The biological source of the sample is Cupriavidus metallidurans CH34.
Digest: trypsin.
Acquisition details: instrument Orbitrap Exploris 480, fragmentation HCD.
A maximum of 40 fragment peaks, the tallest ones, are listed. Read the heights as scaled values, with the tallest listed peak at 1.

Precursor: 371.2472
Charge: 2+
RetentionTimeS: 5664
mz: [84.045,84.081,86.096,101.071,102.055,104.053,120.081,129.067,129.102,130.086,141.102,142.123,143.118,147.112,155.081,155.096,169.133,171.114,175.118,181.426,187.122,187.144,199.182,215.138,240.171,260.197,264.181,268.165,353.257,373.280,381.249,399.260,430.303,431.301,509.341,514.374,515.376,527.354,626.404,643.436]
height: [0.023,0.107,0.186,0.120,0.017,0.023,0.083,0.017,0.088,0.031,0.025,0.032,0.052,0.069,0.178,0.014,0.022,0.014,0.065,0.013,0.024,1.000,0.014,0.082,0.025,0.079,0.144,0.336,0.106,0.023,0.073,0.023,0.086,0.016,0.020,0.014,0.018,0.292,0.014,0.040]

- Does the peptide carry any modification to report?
  No modification to report.

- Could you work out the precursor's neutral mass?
  Taking the proton mass 1.00728 off the m/z and then multiplying by 2 gives 740.480 Da.

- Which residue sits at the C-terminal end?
  Lysine [K].

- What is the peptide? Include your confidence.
  TLPGLLK, 99%

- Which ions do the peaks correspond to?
  * 84.08 = Imm-K-17
* 86.10 = Imm-L/I
* 129.10 = y1-18
* 130.09 = y1-17
* 143.12 = internal GL-28
* 147.11 = y1
* 155.08 = internal PG
* 171.11 = internal GL
* 187.14 = a2
* 215.14 = b2
* 260.20 = y2
* 264.18 = y5^2
* 268.17 = internal LPG
* 373.28 = y3
* 381.25 = internal LPGL
* 430.30 = y4
* 527.35 = y5

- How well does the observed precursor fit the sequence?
  That is an error of +0.3 ppm, since the calculated m/z is 371.2471.

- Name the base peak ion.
  Peak at m/z 187.144, assigned a2: the first 2 residues (TL), charge 1+, minus CO.

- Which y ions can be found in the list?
  y1, y2, y3, y4 and y5.